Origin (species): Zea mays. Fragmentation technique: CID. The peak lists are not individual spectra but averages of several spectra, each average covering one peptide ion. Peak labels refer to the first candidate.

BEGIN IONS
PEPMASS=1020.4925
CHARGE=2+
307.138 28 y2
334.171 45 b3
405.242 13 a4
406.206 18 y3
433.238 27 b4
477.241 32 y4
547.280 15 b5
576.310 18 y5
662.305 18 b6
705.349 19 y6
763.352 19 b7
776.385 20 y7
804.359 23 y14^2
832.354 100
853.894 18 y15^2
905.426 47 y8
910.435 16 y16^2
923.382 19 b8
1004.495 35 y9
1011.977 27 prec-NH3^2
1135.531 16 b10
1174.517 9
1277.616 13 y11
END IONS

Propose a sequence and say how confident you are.
GYLVNDTC(cam)IVEAEVAVC(cam)K
Probability correct: 0.99

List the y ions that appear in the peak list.
y2, y3, y4, y5, y6, y7, y8, y9, y11, y14, y15 and y16.

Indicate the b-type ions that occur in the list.
b3, b4, b5, b6, b7, b8 and b10.

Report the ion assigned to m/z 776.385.
The peak at m/z 776.385 comes from y7, that is, the last 7 residues (AEVAVCK), charge 1+.